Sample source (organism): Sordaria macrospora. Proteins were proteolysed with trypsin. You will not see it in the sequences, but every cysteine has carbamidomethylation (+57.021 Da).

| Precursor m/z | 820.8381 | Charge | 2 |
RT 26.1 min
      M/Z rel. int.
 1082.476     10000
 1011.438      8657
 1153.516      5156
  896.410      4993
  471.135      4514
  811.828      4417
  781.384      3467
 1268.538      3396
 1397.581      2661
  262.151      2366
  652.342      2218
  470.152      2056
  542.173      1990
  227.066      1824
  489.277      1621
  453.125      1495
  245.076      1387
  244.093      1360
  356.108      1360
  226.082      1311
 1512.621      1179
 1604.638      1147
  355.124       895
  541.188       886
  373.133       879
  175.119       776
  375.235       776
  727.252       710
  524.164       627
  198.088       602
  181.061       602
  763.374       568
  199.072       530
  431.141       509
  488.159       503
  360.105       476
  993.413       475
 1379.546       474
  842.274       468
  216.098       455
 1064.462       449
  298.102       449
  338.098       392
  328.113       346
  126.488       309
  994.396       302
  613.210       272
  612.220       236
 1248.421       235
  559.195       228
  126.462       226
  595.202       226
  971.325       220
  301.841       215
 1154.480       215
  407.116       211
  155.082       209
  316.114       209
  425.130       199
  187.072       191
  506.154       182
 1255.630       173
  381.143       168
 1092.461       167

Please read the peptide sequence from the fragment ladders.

In neutral form, the 2+ precursor at m/z 820.8381 has a mass of 1639.662 Da.

y series, C-terminal end first, starting from the mass of water plus a proton (19.018):
y1 175.119: +156.101 = R
y2 262.151: +87.032 = S
y3 375.235: +113.084 = L/I
y4 489.277: +114.042 = N
y5 652.342: +163.065 = Y
y6 781.384: +129.042 = E
y7 896.410: +115.026 = D
y8 1011.438: +115.028 = D
y9 1082.476: +71.038 = A
y10 1153.516: +71.040 = A
y11 1268.538: +115.022 = D
y12 1397.581: +129.043 = E
y13 1512.621: +115.040 = D
From the final y ion to the full peptide (MH+): 128.05 = Q

b ladder, read from the N-terminal end, beginning with a proton (1.007):
b2 244.093: +243.086 = perhaps D + Q, or E + N, or G + W (order unknown)
b3 373.133: +129.040 = E
b4 488.159: +115.026 = D
b5 559.195: +71.036 = A

The spectrum matches QDEDAADDEYNISR, whose calculated mass is 1639.660 Da. These steps cannot tell L from I.

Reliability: almost certain, 99%
Annotated peaks: y1 (175.119); int(DA) (187.072); a2 (216.098); b2-H2O (226.082); b2-NH3 (227.066); b2 (244.093); int(DE) (245.076); y2 (262.151); int(EDA-H2O) (298.102); int(EDA) (316.114); b3-H2O (355.124); b3-NH3 (356.108); int(DED) (360.105); b3 (373.133); y3 (375.235); int(DEDA) (431.141); b4-H2O (470.152); b4-NH3 (471.135); b4 (488.159); y4 (489.277); b5-H2O (541.188); b5-NH3 (542.173); b5 (559.195); b6-H2O (612.220); b6-NH3 (613.210); y5 (652.342); b7-H2O (727.252); y6-H2O (763.374); y6 (781.384); parent-H2O 2+ (811.828); b8-H2O (842.274); y7 (896.410); b9-H2O (971.325); y8 (1011.438); y9-H2O (1064.462); y9 (1082.476); y10 (1153.516); b11-H2O (1248.421); y11 (1268.538); y12 (1397.581); y13 (1512.621)